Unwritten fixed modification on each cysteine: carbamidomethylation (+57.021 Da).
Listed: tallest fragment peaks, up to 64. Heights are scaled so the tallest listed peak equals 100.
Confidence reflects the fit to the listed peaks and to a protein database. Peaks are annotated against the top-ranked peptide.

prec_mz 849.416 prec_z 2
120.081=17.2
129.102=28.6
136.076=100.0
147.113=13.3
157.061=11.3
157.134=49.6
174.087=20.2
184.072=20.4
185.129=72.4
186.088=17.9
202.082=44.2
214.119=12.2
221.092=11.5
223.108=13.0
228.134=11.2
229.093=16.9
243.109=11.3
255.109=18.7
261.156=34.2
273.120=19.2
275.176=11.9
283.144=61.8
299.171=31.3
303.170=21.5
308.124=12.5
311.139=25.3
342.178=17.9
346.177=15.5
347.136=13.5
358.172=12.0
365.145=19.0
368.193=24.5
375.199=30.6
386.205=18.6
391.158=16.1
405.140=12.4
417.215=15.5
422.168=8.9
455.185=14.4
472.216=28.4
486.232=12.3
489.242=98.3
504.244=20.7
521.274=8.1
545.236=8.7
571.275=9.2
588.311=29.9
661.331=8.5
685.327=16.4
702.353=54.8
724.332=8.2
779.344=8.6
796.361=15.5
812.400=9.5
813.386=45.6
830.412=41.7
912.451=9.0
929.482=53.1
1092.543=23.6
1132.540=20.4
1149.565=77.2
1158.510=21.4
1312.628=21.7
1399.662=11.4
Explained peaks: y1 at 147.113, y2 at 261.156, y3 at 375.199, y4 at 489.242, y5 at 588.311, y6 at 702.353, y7 at 830.412, y8 at 929.482, y9 at 1092.543, y10 at 1149.565, y11 at 1312.628, y12 at 1399.662, b2 at 185.129, b3 at 299.171, b4 at 386.205, y1-18 at 129.102, y3-17 at 358.172, y4-17 at 472.216, y6-17 at 685.327, y7-17 at 813.386, y8-17 at 912.451, y10-17 at 1132.540, b4-18 at 368.193, a2 at 157.134, internal NS-28 at 174.087, internal NS-18 at 184.072, internal AN at 186.088, internal NS at 202.082, internal NV at 214.119, internal YG at 221.092, internal VQ at 228.134, internal NN at 229.093, internal QN at 243.109, internal ANS-18 at 255.109, internal ANS at 273.120, internal SYG at 308.124, internal VQN at 342.178, internal NSY-18 at 347.136, internal NSY at 365.145, internal NSYG at 422.168, immonium Y at 136.076
Candidate sequences: {"LANSYGYVQNVNNNK": "high, 99%"}
Elemental formula: C73H112N22O25
Share of listed intensity explained: 77%
Backbone bonds with an ion: 13 of 14
Stretches of unproven order: L1-A2

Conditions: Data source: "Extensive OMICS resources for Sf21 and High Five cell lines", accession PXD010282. The study covers Spodoptera frugiperda and Trichoplusia ni. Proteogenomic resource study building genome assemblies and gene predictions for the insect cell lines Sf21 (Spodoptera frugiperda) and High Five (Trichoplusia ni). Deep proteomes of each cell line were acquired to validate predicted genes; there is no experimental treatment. The proteins were cleaved with trypsin. Multiply charged fragments may be listed at their singly charged m/z, since the data were charge-deconvoluted.